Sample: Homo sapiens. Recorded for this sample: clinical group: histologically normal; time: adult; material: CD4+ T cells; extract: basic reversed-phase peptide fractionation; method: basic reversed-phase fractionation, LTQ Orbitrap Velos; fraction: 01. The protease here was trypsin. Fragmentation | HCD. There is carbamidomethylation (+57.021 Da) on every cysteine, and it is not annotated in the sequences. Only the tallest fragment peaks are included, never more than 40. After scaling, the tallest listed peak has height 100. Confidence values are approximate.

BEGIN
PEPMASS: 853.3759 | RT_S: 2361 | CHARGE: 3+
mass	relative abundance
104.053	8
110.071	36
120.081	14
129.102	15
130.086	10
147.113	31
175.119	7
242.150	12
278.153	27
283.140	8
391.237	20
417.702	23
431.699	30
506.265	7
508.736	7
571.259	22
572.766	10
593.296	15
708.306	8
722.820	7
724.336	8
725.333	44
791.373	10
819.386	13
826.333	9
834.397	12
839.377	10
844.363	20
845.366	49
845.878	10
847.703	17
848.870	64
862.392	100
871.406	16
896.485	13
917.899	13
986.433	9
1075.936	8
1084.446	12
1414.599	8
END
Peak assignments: 147.113 is y1+ +K | 278.153 is y2+ +M | 391.237 is y3+ +L | 506.265 is y4+ +D | 593.296 is y5+ +S | 724.336 is y6+ +M | 871.406 is y7+ +F | 986.433 is y8+ +D | 1414.599 is y13+ | 848.870 is y17++ | 571.259 is b4+ | 725.333 is b6+ +PG | 862.392 is b7+ +H | 431.699 is b7++ | 508.736 is b9++ +PG | 572.766 is b11++ +GA | 722.820 is b15++ | 844.363 is b17++ +QD | 917.899 is b18++ +F | 1084.446 is b21++ +MSD | 129.102 is y1-H2O+ | 130.086 is y1-NH3+ | 708.306 is b6-NH3+ | 845.366 is b7-NH3+ | 1075.936 is b21-NH3++ | 834.397 is a7+ | 847.703 is precursor-NH3+++ | 283.140 is internal PGGA | 104.053 is imm M | 110.071 is imm H | 120.081 is imm F
Candidate: [+43.0058]-RQENPGHPGGAGGGEQDFMSDLMK
ID confidence: high, 99%
Formula: C104H160N34O38S2 | Mass error: -0.6 ppm | Intensity explained: 86% | Bonds covered: 14 of 23 | Protein match: Amyloid beta A4 precursor protein-binding family B member 1-interacting protein (APBB1IP, Q7Z5R6) | Protein positions: 633-656 | Species: Homo sapiens | Order not shown by the fragments: R1-N4, P5-G6, P8-G9, G10-A11, G12-E15